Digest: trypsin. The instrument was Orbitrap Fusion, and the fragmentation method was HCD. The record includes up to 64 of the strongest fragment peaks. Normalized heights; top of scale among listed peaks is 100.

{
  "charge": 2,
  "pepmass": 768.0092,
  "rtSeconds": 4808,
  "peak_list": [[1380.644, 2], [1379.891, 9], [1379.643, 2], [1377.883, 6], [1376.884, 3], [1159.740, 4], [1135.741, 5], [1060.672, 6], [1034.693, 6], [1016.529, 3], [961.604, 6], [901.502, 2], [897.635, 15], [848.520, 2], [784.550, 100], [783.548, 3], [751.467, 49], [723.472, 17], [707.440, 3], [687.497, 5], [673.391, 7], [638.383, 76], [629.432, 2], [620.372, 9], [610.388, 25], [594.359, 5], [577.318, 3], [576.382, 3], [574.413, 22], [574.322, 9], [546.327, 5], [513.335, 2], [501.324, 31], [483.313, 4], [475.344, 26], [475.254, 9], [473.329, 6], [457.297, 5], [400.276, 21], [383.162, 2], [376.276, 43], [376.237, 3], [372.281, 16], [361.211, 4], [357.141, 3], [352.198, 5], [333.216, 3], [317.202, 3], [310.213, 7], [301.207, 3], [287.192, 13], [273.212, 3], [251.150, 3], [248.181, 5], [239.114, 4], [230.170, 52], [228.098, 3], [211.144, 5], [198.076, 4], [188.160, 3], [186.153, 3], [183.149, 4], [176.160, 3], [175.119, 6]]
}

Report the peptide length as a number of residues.
Peptide length = 10 residues.

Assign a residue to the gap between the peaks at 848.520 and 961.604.
Spacing 113.084 -> leucine or isoleucine (L/I), residue mass 113.084.

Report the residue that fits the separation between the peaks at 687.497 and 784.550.
gap=97.053; residue=proline (P); residue mass=97.053

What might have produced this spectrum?
(tmt)-GITHLPIVVK(tmt)
Confidence: secure
Alternative assignments: -

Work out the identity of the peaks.
* 784.55 = y5
* 638.38 = b4
* 230.17 = whole tag
* 751.47 = b5
* 376.28 = y1
* 501.32 = b3
* 475.34 = y2
* 610.39 = a4
* 574.41 = y3
* 400.28 = b2
* 723.47 = a5
* 372.28 = a2
* 897.64 = y6
* 287.19 = b1
* 620.37 = b4-H2O
* 310.21 = int. PIV
* 1034.69 = y7
* 961.60 = b7
* 1060.67 = b8
* 473.33 = a3
* 211.14 = int. LP
* 352.20 = int. ITH
* 687.50 = y4
* 1135.74 = y8
* 483.31 = b3-H2O
* 239.11 = int. TH
* 1159.74 = b9
* 183.15 = int. LP-CO
* 251.15 = int. HL
* 376.24 = b5++
* 848.52 = b6

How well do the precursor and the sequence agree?
The m/z calculates to 768.0079, so the error is +1.7 ppm.